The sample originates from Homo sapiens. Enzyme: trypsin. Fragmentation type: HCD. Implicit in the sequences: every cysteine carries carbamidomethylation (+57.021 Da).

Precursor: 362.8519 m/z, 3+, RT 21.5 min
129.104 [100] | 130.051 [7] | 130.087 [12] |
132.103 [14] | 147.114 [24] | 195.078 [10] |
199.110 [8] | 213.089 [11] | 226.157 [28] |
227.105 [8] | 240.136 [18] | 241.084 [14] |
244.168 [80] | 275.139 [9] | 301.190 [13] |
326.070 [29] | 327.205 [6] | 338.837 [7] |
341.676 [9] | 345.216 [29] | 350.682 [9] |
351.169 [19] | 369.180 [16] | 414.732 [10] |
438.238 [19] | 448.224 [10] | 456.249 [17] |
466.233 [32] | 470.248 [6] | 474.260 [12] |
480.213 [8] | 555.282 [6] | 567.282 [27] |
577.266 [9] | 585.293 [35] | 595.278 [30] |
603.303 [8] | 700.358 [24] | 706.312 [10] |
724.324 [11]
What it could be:
1. EEKPEETPK: almost certain
Modifications: none | Elemental formula: C46H75N11O19 | Calculated mass: 1085.5241 Da | Precursor error: +9.0 ppm | Matched intensity: 70% | Bonds covered: 7 of 8 | From protein: Telomere-associated protein RIF1 (RIF1, Q5UIP0) | Position in protein: 1881-1889 | Protein's organism: Homo sapiens | Neutral mass: 1085.534 Da | Residues whose order the peaks leave open: none
Assigned peaks:
147.114	y1
244.168	y2
345.216	y3
474.260	y4
603.303	y5
700.358	y6
350.682	y6²⁺
414.732	y7²⁺
129.104	y1-H2O
130.087	y1-NH3
226.157	y2-H2O
327.205	y3-H2O
456.249	y4-H2O
585.293	y5-H2O
341.676	y6-H2O²⁺
470.248	y8-H2O²⁺
241.084	b2-H2O
369.180	b3-H2O
466.233	b4-H2O
595.278	b5-H2O
724.324	b6-H2O
199.110	int(TP)
227.105	int(PE)